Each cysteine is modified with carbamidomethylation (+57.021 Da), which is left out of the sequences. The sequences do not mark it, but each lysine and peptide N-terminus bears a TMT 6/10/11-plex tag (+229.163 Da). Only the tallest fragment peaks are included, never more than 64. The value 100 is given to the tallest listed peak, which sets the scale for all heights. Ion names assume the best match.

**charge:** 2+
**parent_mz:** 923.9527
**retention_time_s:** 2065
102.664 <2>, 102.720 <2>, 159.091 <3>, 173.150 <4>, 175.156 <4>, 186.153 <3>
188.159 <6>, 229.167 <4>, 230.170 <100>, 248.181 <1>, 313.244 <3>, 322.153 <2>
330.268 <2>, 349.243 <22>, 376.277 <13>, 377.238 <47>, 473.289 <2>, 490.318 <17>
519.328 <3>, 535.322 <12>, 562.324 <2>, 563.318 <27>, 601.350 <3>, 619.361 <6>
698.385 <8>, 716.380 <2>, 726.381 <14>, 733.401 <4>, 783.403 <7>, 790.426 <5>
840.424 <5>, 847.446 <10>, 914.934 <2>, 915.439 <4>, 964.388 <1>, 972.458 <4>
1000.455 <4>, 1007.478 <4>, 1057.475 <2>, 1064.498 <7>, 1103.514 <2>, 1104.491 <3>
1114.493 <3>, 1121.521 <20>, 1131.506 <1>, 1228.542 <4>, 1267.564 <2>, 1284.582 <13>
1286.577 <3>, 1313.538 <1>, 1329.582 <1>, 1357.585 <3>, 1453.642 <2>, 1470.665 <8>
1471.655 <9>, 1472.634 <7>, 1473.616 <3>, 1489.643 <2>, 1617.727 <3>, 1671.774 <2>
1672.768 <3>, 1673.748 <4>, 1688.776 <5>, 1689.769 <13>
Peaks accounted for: imm W at 159.091 | cleaved tag at 230.170 | a1 at 349.243 | y1 at 376.277 | b1 at 377.238 | y2-17 at 473.289 | y2 at 490.318 | a2 at 535.322 | b2 at 563.318 | y3-18 at 601.350 | y3 at 619.361 | a3 at 698.385 | y4-17 at 716.380 | b3 at 726.381 | y4 at 733.401 | b4 at 783.403 | y5 at 790.426 | b5 at 840.424 | y6 at 847.446 | precursor-17^2 at 915.439 | a6 at 972.458 | b6 at 1000.455 | y7 at 1007.478 | b7 at 1057.475 | y8 at 1064.498 | y9-18 at 1103.514 | y9-17 at 1104.491 | b8 at 1114.493 | y9 at 1121.521 | b9 at 1228.542 | y10-17 at 1267.564 | y10 at 1284.582 | a10 at 1329.582 | b10 at 1357.585 | y11 at 1470.665
Suggested sequence: FWYGGCGGNENK
ID confidence: 0.99
PTMs: only the fixed ones | Calculated monoisotopic mass: 1845.8874 Da | Precursor error: +1.9 ppm | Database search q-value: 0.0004 | From protein: Collagen alpha-3(VI) chain (COL6A3, P12111) | Position in protein: 3140-3151 | Species: Homo sapiens | Observed mass: 1845.891 Da

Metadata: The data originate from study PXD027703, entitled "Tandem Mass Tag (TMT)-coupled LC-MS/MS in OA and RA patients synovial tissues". Source organism: Homo sapiens. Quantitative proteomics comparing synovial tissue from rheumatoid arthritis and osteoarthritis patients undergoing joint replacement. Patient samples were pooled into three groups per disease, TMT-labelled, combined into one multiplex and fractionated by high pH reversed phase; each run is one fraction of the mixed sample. Sample conditions: run type: fraction series; material: synovial tissue; mixed groups: rheumatoid arthritis pools and osteoarthritis pools; extract: high pH reversed-phase peptide fraction. Digested with trypsin. The instrument was Q Exactive, and the fragmentation method was HCD.